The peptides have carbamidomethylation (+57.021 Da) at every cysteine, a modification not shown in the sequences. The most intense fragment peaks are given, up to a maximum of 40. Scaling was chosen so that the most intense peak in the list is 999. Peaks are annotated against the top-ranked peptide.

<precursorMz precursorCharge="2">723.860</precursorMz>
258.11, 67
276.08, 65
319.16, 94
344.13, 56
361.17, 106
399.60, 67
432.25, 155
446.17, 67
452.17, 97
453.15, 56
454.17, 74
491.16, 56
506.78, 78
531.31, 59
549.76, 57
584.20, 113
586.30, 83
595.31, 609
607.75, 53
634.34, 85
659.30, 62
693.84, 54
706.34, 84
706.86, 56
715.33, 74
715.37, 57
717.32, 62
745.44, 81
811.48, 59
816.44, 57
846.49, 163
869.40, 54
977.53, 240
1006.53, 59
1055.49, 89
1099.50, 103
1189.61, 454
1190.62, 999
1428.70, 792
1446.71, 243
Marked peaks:
y3	319.16
y4	432.25
y5	531.31
y7	745.44
y8	846.49
y9	977.53
y11	1189.61
y11^2	595.31
b2	258.11
y11-H2O^2	586.30
b4-H2O	452.17
b4-NH3	453.15
b5-NH3	584.20
p-NH3^2	715.33
p	1446.71
int(PDMTTL)	659.30
Peptide call: QEPDMTTLVLGDK - 99%
Modifications: none
Chemical formula: C61H103N15O23S
Share of listed intensity explained: 45%
Bond coverage: 7 of 12
Observed mass: 1445.705 Da

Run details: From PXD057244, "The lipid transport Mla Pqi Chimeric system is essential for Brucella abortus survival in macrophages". Sample: Brucella abortus. Sample conditions: material: cell lysate; extract: Strep-tag affinity pull-down of MpcA (MagStrep XT beads). Proteolytic enzyme: trypsin. The instrument in this experiment was timsTOF Pro.